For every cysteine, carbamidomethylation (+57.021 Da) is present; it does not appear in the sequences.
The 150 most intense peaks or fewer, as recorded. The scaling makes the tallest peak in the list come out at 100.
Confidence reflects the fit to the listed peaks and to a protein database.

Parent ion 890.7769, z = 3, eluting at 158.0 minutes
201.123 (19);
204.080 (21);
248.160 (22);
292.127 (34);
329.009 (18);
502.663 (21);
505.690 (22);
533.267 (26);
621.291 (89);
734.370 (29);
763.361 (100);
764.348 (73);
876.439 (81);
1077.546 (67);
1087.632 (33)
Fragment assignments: internal-LS = 201.123 | y2 = 248.160 | internal-YQ = 292.127 | y5 = 533.267 | b5 = 621.291 | b6 = 734.370 | y7 = 763.361 | y8 = 876.439
Match: TDYQLIDIAEDGFLSLLTENGNTK
How sure: good, 90%
Alternatives: none close
PTMs: none
Intensity explained: 61%
Bond coverage: 6 of 23
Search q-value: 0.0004
Neutral mass: 2669.309 Da
Residues whose order the peaks leave open: T1-L5, D7-L16, T18-E19, N20-N22, T23-K24

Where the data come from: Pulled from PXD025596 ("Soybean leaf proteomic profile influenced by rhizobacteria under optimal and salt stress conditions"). Organism(s): Glycine max. Experimental condition: material: leaf; setting: growth chamber, vermiculite; time: 28 days after planting. For digestion, trypsin was used. Mass spectrometer used: Q Exactive HF.